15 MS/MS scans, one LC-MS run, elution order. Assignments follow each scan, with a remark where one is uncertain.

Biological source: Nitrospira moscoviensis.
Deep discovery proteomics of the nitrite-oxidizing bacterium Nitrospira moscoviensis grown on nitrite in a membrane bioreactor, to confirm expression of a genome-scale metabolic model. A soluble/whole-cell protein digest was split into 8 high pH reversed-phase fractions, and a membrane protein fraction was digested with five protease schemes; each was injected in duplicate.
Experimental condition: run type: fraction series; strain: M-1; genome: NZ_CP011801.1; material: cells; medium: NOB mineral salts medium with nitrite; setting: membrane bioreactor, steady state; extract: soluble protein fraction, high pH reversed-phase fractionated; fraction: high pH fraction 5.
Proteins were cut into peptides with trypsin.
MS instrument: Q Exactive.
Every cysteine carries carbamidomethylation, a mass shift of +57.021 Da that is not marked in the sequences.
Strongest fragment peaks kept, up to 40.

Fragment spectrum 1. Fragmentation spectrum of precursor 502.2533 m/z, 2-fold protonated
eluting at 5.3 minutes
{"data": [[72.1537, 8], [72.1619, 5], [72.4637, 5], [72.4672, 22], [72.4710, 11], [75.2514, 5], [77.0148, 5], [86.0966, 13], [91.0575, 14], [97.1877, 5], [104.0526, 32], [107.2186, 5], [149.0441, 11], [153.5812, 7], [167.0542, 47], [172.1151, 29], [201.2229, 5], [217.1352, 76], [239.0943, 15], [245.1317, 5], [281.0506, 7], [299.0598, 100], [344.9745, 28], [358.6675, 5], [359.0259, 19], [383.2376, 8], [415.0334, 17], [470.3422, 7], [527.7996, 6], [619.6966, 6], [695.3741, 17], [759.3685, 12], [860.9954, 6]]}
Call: MITQM[+15.9949]HVK
Assignment confidence: 0.80
Peaks accounted for:
- a2, 217.1352
- imm(M), 104.0526
- imm(L/I), 86.0966
- y6, 759.3685
- y3, 383.2376
- b2, 245.1317

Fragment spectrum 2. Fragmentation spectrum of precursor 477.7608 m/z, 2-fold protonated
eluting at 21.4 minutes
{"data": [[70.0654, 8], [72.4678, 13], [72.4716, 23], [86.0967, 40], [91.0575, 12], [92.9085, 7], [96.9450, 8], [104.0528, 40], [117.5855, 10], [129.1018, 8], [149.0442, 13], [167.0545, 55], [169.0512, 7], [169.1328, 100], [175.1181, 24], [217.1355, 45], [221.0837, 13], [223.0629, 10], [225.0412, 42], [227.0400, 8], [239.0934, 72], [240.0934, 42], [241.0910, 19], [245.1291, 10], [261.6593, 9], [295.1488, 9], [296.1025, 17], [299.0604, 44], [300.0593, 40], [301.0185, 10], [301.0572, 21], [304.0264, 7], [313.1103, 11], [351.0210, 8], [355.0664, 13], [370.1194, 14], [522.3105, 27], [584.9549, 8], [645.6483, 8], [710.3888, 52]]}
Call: LMSTPIHR
Assignment confidence: 0.85
Elemental formula: C41H71N13O11S
Calculated mass: 953.5117 Da
Peaks accounted for:
- y6, 710.3888
- a2, 217.1355
- imm(L/I), 86.0967
- imm(M), 104.0528
- y4, 522.3105
- y1, 175.1181
- b2, 245.1291
- y2-17, 295.1488
- y4^2+, 261.6593
- imm(P), 70.0654

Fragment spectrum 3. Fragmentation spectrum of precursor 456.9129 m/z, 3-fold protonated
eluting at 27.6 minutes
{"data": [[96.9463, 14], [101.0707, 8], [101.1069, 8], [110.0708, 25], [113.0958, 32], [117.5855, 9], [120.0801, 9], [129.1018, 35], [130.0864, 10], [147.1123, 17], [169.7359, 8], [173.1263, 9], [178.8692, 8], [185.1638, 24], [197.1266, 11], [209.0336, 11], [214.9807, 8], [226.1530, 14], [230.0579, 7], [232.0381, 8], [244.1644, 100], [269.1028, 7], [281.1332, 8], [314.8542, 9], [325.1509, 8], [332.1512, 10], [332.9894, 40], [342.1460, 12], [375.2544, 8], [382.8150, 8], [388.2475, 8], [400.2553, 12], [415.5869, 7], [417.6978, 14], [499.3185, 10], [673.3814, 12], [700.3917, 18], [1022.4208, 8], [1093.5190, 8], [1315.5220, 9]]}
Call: QIMHSTATVGVPK
Assignment confidence: 0.90
Elemental formula: C59H101N17O18S
Calculated mass: 1367.7231 Da
Peaks accounted for:
- y2, 244.1644
- y1-18, 129.1018
- imm(H), 110.0708
- y1, 147.1123
- y2-18, 226.1530
- y4, 400.2553
- y1-17, 130.0864
- y5, 499.3185
- a1, 101.0707
- imm(K), 101.1069

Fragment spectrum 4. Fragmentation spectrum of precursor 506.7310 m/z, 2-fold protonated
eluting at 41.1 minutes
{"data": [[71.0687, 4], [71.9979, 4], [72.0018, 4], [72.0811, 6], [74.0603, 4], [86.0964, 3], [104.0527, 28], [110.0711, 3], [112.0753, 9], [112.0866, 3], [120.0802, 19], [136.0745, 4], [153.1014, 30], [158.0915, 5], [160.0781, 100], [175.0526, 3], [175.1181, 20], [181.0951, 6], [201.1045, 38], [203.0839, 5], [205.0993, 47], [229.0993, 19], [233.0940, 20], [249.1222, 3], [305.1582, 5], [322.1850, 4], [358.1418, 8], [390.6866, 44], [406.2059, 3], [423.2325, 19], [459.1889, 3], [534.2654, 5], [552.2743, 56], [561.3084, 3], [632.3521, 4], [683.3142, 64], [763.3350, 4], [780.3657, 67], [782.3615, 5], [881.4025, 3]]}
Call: MTPMETFR
Assignment confidence: 0.99
Elemental formula: C43H69N11O13S2
Calculated mass: 1011.4518 Da
Peaks accounted for:
- y6, 780.3657
- y5, 683.3142
- y4, 552.2743
- a2, 205.0993
- y6^2+, 390.6866
- internal PM-28, 201.1045
- imm(M), 104.0527
- y1, 175.1181
- b2, 233.0940
- y3, 423.2325
- imm(F), 120.0802
- internal PM, 229.0993
- internal PME, 358.1418
- y4-18, 534.2654
- y2-17, 305.1582
- y1-17, 158.0915
- imm(T), 74.0603
- y2, 322.1850
- y6-17, 763.3350
- internal TPME, 459.1889
- imm(R-17), 112.0866
- y3-17, 406.2059
- internal TF, 249.1222

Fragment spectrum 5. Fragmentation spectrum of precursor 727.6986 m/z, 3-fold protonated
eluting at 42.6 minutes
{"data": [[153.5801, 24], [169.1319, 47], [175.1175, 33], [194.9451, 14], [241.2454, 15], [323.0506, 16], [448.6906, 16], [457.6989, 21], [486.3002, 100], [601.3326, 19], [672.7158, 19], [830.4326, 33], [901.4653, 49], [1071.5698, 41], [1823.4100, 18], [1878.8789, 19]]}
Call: KCHLNTCPVGIATQDPTLR
Assignment confidence: 0.90
Elemental formula: C91H153N29O29S2
Calculated mass: 2180.0830 Da
Peaks accounted for:
- y4, 486.3002
- y8, 901.4653
- y10, 1071.5698
- y1, 175.1175
- y7, 830.4326
- b7^2+, 457.6989
- y5, 601.3326
- b7-18^2+, 448.6906

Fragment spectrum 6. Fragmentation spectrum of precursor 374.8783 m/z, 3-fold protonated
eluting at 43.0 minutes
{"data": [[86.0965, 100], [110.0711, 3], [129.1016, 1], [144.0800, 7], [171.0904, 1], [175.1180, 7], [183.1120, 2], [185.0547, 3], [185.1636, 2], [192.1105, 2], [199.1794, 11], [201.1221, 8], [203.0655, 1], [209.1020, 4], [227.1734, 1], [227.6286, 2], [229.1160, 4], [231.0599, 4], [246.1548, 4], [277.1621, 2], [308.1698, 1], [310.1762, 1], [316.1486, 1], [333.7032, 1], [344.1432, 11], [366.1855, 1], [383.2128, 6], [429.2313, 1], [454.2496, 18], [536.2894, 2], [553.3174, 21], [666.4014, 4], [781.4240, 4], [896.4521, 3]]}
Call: ILDDIVAHAR
Assignment confidence: 0.99
Elemental formula: C49H83N15O15
Calculated mass: 1121.6193 Da
Peaks accounted for:
- imm(L/I), 86.0965
- y5, 553.3174
- y4, 454.2496
- internal LDD, 344.1432
- a2, 199.1794
- internal LD-28, 201.1221
- y1, 175.1180
- y3, 383.2128
- internal DD, 231.0599
- internal LD, 229.1160
- y6, 666.4014
- y7, 781.4240
- internal AH, 209.1020
- y2, 246.1548
- y8, 896.4521
- imm(H), 110.0711
- y3^2+, 192.1105
- y5-17, 536.2894
- y5^2+, 277.1621
- y4^2+, 227.6286
- b2, 227.1734
- internal DD-28, 203.0655
- internal VAH, 308.1698
- y6^2+, 333.7032
- y3-17, 366.1855

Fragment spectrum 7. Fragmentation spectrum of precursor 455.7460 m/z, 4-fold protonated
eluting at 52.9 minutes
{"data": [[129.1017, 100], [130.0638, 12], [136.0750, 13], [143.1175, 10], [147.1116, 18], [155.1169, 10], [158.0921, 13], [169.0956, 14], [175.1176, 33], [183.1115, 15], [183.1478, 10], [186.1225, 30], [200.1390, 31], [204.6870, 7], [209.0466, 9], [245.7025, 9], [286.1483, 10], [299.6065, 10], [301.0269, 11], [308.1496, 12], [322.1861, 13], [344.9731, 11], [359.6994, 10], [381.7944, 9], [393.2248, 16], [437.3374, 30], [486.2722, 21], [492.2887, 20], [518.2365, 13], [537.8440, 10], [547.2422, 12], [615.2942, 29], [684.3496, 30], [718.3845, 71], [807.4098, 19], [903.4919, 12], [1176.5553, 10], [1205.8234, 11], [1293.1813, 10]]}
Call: EFKVEANVGKPEVAFR
Assignment confidence: 0.90
Elemental formula: C83H130N22O24
Calculated mass: 1818.9628 Da
Peaks accounted for:
- y6, 718.3845
- y1, 175.1176
- b4-18, 486.2722
- y4, 492.2887
- y3, 393.2248
- y2, 322.1861
- y1-17, 158.0921
- y8, 903.4919
- y6^2+, 359.6994

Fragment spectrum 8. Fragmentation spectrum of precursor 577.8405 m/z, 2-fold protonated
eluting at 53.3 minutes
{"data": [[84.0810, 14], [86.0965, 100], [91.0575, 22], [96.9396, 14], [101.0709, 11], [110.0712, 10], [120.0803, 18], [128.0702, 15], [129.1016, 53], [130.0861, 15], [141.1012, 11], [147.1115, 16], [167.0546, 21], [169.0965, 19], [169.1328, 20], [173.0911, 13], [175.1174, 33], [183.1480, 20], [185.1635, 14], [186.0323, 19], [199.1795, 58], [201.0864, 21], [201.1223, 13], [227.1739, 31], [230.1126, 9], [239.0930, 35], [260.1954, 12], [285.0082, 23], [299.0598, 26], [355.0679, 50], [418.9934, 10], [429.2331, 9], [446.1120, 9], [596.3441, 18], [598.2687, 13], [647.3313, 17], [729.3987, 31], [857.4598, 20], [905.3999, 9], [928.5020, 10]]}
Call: LIAPINASDLK
Assignment confidence: 0.99
Elemental formula: C52H91N13O16
Calculated mass: 1153.6707 Da
Peaks accounted for:
- imm(L/I), 86.0965
- a2, 199.1795
- y1-18, 129.1016
- b2, 227.1739
- y8, 857.4598
- y6, 647.3313
- y1, 147.1115
- y1-17, 130.0861
- imm(K-17), 84.0810
- y2, 260.1954
- y9, 928.5020
- y8^2+, 429.2331

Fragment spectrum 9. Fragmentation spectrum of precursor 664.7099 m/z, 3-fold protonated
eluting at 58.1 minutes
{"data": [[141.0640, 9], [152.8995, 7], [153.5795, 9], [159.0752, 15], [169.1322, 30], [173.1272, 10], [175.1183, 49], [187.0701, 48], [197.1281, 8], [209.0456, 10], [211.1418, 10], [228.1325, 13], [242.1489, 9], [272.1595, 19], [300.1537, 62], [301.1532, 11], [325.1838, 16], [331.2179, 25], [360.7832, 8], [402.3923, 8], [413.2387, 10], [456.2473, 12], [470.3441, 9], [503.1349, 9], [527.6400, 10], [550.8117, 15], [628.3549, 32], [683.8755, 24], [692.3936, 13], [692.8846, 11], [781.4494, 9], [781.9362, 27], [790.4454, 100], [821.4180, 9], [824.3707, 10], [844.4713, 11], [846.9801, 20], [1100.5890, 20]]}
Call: GELLPVQPLKAESALDRR
Assignment confidence: 0.90
Elemental formula: C87H150N26O27
Calculated mass: 1991.1164 Da
Peaks accounted for:
- y14^2+, 790.4454
- b3, 300.1537
- y1, 175.1183
- b2, 187.0701
- y11^2+, 628.3549
- internal PV-28, 169.1322
- y14-17^2+, 781.9362
- y2, 331.2179
- y12-17^2+, 683.8755
- y15^2+, 846.9801
- a3, 272.1595
- internal PVQ, 325.1838
- a2, 159.0752
- internal VQ, 228.1325
- internal LP, 211.1418
- b4, 413.2387
- internal PV, 197.1281

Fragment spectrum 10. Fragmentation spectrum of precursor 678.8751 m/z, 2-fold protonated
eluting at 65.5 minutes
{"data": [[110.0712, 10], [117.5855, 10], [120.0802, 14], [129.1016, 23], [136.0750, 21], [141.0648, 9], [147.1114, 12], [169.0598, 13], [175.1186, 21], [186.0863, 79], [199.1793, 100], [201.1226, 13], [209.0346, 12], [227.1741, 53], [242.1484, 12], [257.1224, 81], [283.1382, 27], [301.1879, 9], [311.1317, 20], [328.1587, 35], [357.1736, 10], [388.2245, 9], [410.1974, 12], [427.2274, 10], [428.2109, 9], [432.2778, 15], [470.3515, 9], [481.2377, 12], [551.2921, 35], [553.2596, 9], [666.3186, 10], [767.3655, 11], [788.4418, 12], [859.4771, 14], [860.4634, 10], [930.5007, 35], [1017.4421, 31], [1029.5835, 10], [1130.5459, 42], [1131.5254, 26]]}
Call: ANAAVAALNELATK
Assignment confidence: 0.99
Elemental formula: C58H101N17O20
Calculated mass: 1355.7409 Da
Peaks accounted for:
- b3, 257.1224
- b2, 186.0863
- b4, 328.1587
- b7-18, 551.2921
- y1-18, 129.1016
- b4-17, 311.1317
- y4, 432.2778
- y8, 859.4771
- b2-17, 169.0598
- internal AAV, 242.1484
- y7, 788.4418
- y1, 147.1114
- b5-17, 410.1974
- b6-17, 481.2377
- internal LNE, 357.1736
- y10, 1029.5835
- b5, 427.2274
- internal ALNE, 428.2109
- y3-18, 301.1879

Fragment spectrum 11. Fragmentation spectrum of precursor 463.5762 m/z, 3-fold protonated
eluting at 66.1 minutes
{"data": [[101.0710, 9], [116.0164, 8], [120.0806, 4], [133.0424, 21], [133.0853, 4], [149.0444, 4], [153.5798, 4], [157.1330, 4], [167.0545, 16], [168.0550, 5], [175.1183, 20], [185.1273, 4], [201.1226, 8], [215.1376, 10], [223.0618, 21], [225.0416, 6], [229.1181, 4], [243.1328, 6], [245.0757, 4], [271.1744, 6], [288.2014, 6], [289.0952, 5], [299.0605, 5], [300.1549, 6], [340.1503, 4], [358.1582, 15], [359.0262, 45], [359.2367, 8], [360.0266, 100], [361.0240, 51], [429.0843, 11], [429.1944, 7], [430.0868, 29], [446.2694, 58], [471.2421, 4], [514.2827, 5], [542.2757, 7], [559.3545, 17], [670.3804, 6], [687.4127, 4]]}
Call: LEDLACQISAIR
Assignment confidence: 0.99
Elemental formula: C58H101N17O20S
Calculated mass: 1387.7129 Da
Peaks accounted for:
- y4, 446.2694
- imm(C(cam)), 133.0424
- y1, 175.1183
- y5, 559.3545
- b3, 358.1582
- a2, 215.1376
- imm(Q), 101.0710
- y3, 359.2367
- b5, 542.2757
- internal EDLA, 429.1944
- internal DLA, 300.1549
- y2-17, 271.1744
- b2, 243.1328
- y2, 288.2014
- y6-17, 670.3804
- a5, 514.2827
- b3-18, 340.1503
- b4, 471.2421
- y6, 687.4127

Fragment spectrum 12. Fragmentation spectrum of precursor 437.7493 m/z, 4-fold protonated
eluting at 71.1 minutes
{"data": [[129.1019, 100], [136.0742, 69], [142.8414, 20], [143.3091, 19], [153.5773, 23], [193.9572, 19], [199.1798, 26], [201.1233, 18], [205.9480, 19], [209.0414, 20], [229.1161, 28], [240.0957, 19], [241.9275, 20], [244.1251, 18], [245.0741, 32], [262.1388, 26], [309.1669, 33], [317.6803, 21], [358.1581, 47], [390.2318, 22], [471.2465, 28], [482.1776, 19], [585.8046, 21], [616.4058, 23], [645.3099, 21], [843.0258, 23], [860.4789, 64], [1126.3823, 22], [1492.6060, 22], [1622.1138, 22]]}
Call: YKEQLILDELLKDK
Assignment confidence: 0.90
Elemental formula: C80H134N18O25
Calculated mass: 1746.9768 Da
Peaks accounted for:
- y1-18, 129.1019
- imm(Y), 136.0742
- y7, 860.4789
- internal LDE, 358.1581
- internal ILDE, 471.2465
- y2, 262.1388
- y5, 616.4058
- y3, 390.2318
- y2-18, 244.1251

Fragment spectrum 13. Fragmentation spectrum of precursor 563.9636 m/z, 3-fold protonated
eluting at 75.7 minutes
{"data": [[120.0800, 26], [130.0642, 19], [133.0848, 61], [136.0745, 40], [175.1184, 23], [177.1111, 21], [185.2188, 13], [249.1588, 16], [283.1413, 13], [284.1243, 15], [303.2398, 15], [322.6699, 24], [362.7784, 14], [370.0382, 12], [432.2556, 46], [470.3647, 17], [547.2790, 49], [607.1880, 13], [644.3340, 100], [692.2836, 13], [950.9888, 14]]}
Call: IYTLNVDNLPDAVSR
Assignment confidence: 0.90
Elemental formula: C74H120N20O25
Calculated mass: 1688.8733 Da
Peaks accounted for:
- y6, 644.3340
- y5, 547.2790
- y4, 432.2556
- imm(Y), 136.0745
- y6^2+, 322.6699
- y1, 175.1184
- a2, 249.1588
- internal PDA, 284.1243

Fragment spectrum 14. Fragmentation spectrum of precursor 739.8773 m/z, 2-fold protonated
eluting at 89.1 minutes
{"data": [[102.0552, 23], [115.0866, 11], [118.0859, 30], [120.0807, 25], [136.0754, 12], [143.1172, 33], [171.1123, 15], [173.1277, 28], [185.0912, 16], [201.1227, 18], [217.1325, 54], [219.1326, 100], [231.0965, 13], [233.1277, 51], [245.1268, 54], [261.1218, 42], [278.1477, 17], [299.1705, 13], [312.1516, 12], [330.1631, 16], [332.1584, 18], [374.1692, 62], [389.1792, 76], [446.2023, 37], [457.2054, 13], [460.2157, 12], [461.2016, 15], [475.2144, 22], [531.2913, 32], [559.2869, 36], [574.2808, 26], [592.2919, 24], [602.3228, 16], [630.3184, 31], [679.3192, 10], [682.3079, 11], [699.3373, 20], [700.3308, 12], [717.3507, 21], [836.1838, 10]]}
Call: AVPYQGIASPFETV
Assignment confidence: 0.90
Elemental formula: C69H103N15O21
Calculated mass: 1477.7453 Da
Peaks accounted for:
- y2, 219.1326
- internal PYQ, 389.1792
- internal PFE, 374.1692
- internal PYQG, 446.2023
- b5, 559.2869
- a2, 143.1172
- a5, 531.2913
- internal PYQGIA, 630.3184
- y1, 118.0859
- y5-18, 574.2808
- imm(F), 120.0807
- y5, 592.2919
- imm(E), 102.0552
- internal PFET, 475.2144
- y2-18, 201.1227
- internal SPF, 332.1584
- y3-18, 330.1631
- internal SPFE, 461.2016
- b2, 171.1123
- internal QGI, 299.1705
- imm(Y), 136.0754
- y6, 679.3192

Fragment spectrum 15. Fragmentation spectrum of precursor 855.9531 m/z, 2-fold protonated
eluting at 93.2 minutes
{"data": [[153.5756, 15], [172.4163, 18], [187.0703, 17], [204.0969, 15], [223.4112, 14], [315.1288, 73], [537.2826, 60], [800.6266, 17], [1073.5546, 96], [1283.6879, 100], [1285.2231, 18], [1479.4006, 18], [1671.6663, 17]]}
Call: ADQLPIPPELEGLYR
Assignment confidence: 0.90
Elemental formula: C78H123N19O24
Calculated mass: 1709.8988 Da
Peaks accounted for:
- y11, 1283.6879
- y9, 1073.5546
- b3, 315.1288
- y9^2+, 537.2826
- b2, 187.0703